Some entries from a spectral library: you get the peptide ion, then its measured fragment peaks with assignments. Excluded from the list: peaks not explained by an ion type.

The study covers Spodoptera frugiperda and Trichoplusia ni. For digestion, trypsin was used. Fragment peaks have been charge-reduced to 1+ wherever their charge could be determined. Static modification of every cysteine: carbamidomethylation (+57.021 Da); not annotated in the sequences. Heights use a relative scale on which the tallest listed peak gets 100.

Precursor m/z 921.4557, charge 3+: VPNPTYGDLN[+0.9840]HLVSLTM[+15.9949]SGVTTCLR
110.0717	44	immonium H
133.0432	24	immonium C(cam)
136.0759	33	immonium Y
169.1336	27	a2
175.1193	42	y1
197.1286	41	b2
311.1711	31	b3
650.3280	34	y5
749.3904	16	y6
806.4191	38	y7
844.3892	16	b8
893.4512	48	y8
976.4924	32	y9-CH4SO
1040.4871	21	y9
1077.5382	52	y10-CH4SO
1141.5377	45	y10
1181.5575	46	a11
1209.5533	100	b11
1277.6523	73	y12-CH4SO
1322.6375	26	b12
1341.6538	58	y12
1376.7195	38	y13-CH4SO
1553.7966	17	y14
Posterior probability: 0.90